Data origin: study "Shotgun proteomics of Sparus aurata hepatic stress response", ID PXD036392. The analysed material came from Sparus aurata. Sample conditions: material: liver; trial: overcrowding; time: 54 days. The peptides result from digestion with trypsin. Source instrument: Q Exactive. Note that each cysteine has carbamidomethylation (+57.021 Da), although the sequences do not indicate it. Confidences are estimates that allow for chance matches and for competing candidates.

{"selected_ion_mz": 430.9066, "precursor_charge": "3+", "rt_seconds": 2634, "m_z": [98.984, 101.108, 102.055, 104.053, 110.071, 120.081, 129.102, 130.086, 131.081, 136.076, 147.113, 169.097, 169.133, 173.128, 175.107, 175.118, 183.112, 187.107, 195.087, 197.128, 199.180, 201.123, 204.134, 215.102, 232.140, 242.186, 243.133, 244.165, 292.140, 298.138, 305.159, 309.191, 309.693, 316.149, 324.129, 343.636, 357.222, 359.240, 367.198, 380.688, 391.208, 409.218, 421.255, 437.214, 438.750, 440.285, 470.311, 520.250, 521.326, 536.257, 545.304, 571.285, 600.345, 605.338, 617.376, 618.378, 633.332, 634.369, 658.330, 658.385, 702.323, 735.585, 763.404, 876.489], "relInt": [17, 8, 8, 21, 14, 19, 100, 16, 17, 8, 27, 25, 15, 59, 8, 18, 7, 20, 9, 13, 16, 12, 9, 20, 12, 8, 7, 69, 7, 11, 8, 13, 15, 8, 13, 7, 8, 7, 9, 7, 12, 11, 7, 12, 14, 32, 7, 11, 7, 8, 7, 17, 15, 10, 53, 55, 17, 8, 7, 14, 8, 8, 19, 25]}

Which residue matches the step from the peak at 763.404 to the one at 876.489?
It works out to 113.085, which fits leucine or isoleucine (L/I) (residue mass 113.084).

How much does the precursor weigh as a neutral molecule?
By the relation M = (m/z − 1.00728) × 3, M is 1289.698 Da.

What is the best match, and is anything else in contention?
VDSILEGHPVPK
Confidence: 0.99

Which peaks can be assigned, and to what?
  101.108 immonium K
  102.055 immonium E
  110.071 immonium H
  129.102 y1-H2O+
  130.086 y1-NH3+
  147.113 y1+
  187.107 a2+
  215.102 b2+
  244.165 y2+
  292.140 internal GHP
  298.138 internal DSI-H2O
  316.149 internal DSI
  324.129 internal EGH
  391.208 internal GHPV
  437.214 internal LEGH
  438.750 y8++
  440.285 y4+
  634.369 y6+
  763.404 y7+
  876.489 y8+

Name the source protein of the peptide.
Transketolase (TKT, A0A671VZ43), residues 103 to 114.